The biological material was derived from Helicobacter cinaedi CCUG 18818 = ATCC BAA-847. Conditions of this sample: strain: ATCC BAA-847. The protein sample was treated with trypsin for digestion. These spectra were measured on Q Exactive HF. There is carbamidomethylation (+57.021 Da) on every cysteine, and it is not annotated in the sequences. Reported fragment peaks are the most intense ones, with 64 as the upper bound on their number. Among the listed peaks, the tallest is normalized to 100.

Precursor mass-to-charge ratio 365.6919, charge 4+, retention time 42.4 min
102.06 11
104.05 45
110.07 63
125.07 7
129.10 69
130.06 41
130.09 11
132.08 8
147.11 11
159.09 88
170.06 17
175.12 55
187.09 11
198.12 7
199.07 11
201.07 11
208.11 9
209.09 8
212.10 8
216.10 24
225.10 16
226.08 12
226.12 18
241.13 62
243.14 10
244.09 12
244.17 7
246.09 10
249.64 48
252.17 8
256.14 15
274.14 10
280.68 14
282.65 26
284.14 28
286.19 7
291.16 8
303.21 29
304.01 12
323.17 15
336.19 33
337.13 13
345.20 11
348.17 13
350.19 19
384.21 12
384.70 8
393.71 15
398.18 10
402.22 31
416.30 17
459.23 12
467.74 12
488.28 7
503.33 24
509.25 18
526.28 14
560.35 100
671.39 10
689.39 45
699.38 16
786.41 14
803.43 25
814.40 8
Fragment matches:
y1 +R 175.12
y2 +K 303.21
y3 +I 416.30
y4 +S 503.33
y4^2+ 252.17
y5 +G 560.35
y5^2+ 280.68
y6 +E 689.39
y6^2+ 345.20
y7 +N 803.43
y7^2+ 402.22
y8^2+ +M 467.74
b2 +KN 243.14
b4 +PW 526.28
y2-NH3 286.19
y6-H2O 671.39
y6-H2O^2+ 336.19
y7-NH3 786.41
y7-NH3^2+ 393.71
y8-NH3^2+ 459.23
b2-NH3 226.12
b3-NH3 323.17
b4-NH3 509.25
internal NP 212.10
internal NE-CO 216.10
internal NE-H2O 226.08
internal NE 244.09
internal MN 246.09
internal PW-CO 256.14
internal PW 284.14
internal NPW 398.18
imm. E 102.06
imm. M 104.05
imm. W 159.09
Peptide call: KNPWMNEGSIKR, 99%
Modifications: none | Elemental formula: C63H102N20O18S | Theoretical neutral mass: 1458.7402 Da | Precursor error: -1.1 ppm | Share of listed intensity explained: 59% | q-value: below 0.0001 | Source protein: Translation initiation factor IF-2 (infB, A0AAI8MKP0)